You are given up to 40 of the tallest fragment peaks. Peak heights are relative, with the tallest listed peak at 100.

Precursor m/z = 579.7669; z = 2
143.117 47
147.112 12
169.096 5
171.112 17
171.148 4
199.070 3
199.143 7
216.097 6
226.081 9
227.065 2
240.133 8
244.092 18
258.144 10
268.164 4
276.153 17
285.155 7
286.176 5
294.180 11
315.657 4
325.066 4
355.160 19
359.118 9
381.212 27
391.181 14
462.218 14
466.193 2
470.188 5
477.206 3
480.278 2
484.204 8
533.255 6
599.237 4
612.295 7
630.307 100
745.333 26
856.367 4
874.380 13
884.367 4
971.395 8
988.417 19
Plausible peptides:
1) GLNEDPAADEK: 0.99
Modifications: none
Formula: C47H75N13O21
Theoretical neutral mass: 1157.5200 Da
Mass error: -0.7 ppm
Share of listed intensity explained: 82%
Species: Bdellovibrio bacteriovorus
Observed mass: 1157.519 Da
Ions assigned: 630.307 is y6+, 143.117 is a2+, 745.333 is y7+, 355.160 is int(DPAA), 988.417 is y9+, 244.092 is int(NE), 276.153 is y2+, 171.112 is b2+, 462.218 is y4+, 391.181 is y3+, 874.380 is y8+, 147.112 is y1+, 258.144 is y2-H2O+, 226.081 is int(NE-H2O), 359.118 is int(NED), 484.204 is int(PAADE), 971.395 is y9-NH3+, 240.133 is int(PAA), 285.155 is b3+, 612.295 is y6-H2O+, 216.097 is int(NE-CO), 533.255 is y5+, 169.096 is int(PA), 315.657 is y6++, 856.367 is y8-H2O+

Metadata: Experimental condition: organism: Bdellovibrio bacteriovorus; material: cells; extract: whole cell extract; method: Q Exactive, HCD, 120 min gradient. For digestion, trypsin was used. Peptides were fragmented with HCD.